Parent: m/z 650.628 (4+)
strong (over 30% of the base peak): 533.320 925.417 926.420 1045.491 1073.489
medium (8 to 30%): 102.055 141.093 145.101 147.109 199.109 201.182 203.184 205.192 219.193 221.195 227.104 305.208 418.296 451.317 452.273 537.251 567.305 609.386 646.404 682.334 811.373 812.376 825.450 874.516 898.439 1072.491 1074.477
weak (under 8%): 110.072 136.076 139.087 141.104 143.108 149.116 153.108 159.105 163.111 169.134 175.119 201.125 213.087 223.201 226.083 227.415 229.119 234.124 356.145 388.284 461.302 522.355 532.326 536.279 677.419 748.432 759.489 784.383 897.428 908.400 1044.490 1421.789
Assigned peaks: y(1) (451.317); y(2) (522.355); y(3) (609.386); y(5) (825.450); b(1) (418.296); b(2) (533.320); b(3) (646.404); b(4) (759.489); b(5) (874.516); y(7)-NH3++ (677.419); internal-PEE (356.145); Imm-E (102.055)
Best match: (+304.21)-IDILDPEELK(+304.21)SESAK(+304.21), 0.99
Modified residues: an iTRAQ 8-plex tag on the N-terminus, an iTRAQ 8-plex tag on K10 and an iTRAQ 8-plex tag on K15
Formula: C94[13C]21H195N26[15N]3O37
Theoretical neutral mass: 2598.4884 Da
Intensity explained: 23%
Bond coverage: 9 of 14
Order not fixed by the main ion series: P6-K10, S11-E12

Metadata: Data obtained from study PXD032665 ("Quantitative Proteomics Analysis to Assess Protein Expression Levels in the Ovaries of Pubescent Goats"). The sample was taken from Capra hircus. Recorded for this sample: strain: Anhui white goat; material: ovary; itraq mix: prepubertal and pubertal ovaries. The protease here was trypsin. Data were collected on Q Exactive HF.